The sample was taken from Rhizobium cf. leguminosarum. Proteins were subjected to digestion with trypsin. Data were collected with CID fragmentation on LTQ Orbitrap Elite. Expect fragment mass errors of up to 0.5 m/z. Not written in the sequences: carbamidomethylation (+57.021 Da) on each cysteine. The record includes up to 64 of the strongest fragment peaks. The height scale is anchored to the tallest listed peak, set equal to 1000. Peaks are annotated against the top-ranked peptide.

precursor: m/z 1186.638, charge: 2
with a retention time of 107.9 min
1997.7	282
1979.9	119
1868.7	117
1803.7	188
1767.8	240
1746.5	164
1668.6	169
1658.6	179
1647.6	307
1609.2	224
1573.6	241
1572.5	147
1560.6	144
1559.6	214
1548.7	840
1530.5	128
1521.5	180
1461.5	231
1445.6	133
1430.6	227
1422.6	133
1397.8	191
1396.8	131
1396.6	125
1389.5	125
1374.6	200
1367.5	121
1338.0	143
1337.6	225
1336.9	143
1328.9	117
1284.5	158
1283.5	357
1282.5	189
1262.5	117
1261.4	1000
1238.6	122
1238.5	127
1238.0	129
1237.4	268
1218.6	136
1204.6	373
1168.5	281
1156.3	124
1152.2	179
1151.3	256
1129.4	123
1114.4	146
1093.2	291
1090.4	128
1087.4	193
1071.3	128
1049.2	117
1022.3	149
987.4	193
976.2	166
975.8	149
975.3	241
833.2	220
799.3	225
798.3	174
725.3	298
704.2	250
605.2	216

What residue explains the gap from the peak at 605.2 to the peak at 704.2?
The gap amounts to 99.0; the matching residue is valine (V) at residue mass 99.1.

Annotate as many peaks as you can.
605.2 [y5] | 704.2 [y6] | 725.3 [b8] | 833.2 [y7] | 975.3 [y9] | 987.4 [y20 2+] | 1087.4 [y22 2+] | 1090.4 [y10] | 1168.5 [b13] | 1204.6 [y11] | 1261.4 [y12] | 1262.5 [y12 isotope] | 1282.5 [b14] | 1374.6 [y13] | 1461.5 [y14] | 1548.7 [y15] | 1647.6 [y16] | 1668.6 [b18] | 1767.8 [b19] | 1803.7 [y18] | 1868.7 [b20] | 1979.9 [b21-H2O]

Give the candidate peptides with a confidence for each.
VVVTGLGVVSSIGNDAAEVTESLR
Confidence in the match: 0.99

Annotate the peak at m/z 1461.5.
m/z 1461.5 is identified as y14, representing the last 14 residues (SIGNDAAEVTESLR), charge 1+.

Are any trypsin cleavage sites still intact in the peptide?
The peptide contains none.

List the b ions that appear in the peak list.
b8, b13, b14, b18, b19 and b20.

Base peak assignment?
m/z 1261.4 corresponds to y12, i.e. the last 12 residues (GNDAAEVTESLR), charge 1+.